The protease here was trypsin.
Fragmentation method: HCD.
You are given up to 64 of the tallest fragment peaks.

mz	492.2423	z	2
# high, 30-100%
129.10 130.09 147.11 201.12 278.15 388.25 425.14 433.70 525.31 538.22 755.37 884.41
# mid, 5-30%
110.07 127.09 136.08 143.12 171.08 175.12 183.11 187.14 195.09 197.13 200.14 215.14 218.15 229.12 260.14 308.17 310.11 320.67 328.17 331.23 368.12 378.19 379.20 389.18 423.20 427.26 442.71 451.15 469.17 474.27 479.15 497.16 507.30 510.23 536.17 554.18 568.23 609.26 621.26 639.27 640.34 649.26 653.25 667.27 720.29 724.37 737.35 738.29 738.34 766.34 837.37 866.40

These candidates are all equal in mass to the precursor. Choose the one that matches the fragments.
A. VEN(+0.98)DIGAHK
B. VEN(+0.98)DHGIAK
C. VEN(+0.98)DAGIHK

VEN(+0.98)DHGIAK, option B.

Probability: 99%
Peak labels: 147.11 (y1) | 218.15 (y2) | 331.23 (y3) | 388.25 (y4) | 525.31 (y5) | 640.34 (y6) | 320.67 (y6++) | 755.37 (y7) | 378.19 (y7++) | 884.41 (y8) | 442.71 (y8++) | 229.12 (b2) | 653.25 (b6) | 766.34 (b7) | 837.37 (b8) | 129.10 (y1-H2O) | 130.09 (y1-NH3) | 200.14 (y2-H2O) | 737.35 (y7-H2O) | 738.34 (y7-NH3) | 866.40 (y8-H2O) | 433.70 (y8-H2O++) | 201.12 (a2) | 195.09 (internal HG) | 308.17 (internal HGI) | 310.11 (internal DHG) | 368.12 (internal N(+0.98)DH) | 423.20 (internal DHGI) | 425.14 (internal N(+0.98)DHG) | 497.16 (internal EN(+0.98)DH) | 110.07 (imm(H))